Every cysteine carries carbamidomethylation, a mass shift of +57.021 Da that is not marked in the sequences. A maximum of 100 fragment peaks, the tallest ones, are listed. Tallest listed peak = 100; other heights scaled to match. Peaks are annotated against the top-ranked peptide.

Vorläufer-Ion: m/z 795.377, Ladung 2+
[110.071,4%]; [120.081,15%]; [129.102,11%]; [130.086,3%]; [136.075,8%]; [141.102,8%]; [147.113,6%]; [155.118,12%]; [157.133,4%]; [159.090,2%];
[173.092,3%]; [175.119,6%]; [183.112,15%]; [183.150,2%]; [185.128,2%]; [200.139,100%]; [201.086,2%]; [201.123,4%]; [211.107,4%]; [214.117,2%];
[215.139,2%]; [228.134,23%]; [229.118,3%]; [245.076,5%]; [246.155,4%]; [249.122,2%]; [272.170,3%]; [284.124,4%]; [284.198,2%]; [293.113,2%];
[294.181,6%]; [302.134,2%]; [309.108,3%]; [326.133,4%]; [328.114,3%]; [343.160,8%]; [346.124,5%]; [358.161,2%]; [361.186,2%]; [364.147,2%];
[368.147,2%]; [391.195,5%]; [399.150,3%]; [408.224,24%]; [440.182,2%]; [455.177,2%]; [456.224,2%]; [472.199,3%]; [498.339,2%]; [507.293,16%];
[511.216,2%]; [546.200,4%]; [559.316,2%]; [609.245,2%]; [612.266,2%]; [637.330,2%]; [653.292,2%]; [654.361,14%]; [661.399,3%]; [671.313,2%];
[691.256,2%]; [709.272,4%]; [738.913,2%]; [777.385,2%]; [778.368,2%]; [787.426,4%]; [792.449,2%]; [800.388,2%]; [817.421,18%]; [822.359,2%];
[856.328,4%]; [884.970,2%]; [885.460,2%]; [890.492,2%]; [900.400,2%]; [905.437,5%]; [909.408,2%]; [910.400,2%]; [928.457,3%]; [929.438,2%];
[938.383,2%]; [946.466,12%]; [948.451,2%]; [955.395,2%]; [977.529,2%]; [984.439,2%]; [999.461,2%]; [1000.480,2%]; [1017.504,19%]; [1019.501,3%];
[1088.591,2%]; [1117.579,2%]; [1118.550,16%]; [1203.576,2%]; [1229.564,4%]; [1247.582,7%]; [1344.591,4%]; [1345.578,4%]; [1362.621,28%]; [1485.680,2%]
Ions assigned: 120.081 -> immonium F | 129.102 -> y1-H2O+ | 130.086 -> y1-NH3+ | 136.075 -> immonium Y | 147.113 -> y1+ | 173.092 -> int(TA) | 200.139 -> a2+ | 201.086 -> int(AE) | 201.123 -> int(ID-CO) | 211.107 -> b2-NH3+ | 214.117 -> int(VN) | 228.134 -> b2+ | 229.118 -> int(ID) | 245.076 -> int(DE) | 284.124 -> int(ETA-H2O) | 293.113 -> int(EY) | 294.181 -> y2+ | 302.134 -> int(ETA) | 326.133 -> b3-NH3+ | 328.114 -> int(DET-H2O) | 343.160 -> b3+ | 346.124 -> int(DET) | 358.161 -> int(IDE) | 361.186 -> int(FVN) | 364.147 -> int(AEY) | 391.195 -> y3-NH3+ | 408.224 -> y3+ | 440.182 -> int(EYF) | 455.177 -> b4-NH3+ | 472.199 -> b4+ | 507.293 -> y4+ | 511.216 -> int(AEYF) | 637.330 -> y5-NH3+ | 654.361 -> y5+ | 817.421 -> y6+ | 928.457 -> y7-H2O+ | 929.438 -> y7-NH3+ | 946.466 -> y7+ | 1000.480 -> y8-NH3+ | 1017.504 -> y8+ | 1118.550 -> y9+ | 1247.582 -> y10+ | 1362.621 -> y11+
Best match: NIDETAEYFVNFK
Confidence: firm, 99%
Not ruled out: nothing close
Modified residues: none | Molecular formula: C73H104N16O24 | Theoretical neutral mass: 1588.7409 Da | Intensity explained: 70% | Cleavages seen: 11 of 12 | Organism: Bacillus atrophaeus | Measured neutral mass: 1588.739 Da | Order not fixed by the main ion series: N1-I2

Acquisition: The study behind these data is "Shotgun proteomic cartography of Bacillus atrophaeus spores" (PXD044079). Source species: Bacillus atrophaeus ATCC 9372. Recorded for this sample: strain: ATCC 9372; material: spores; extract: SDS-PAGE single band, trypsin digest. Enzyme used for proteolysis: trypsin. Measurements were performed with Q Exactive HF as the instrument.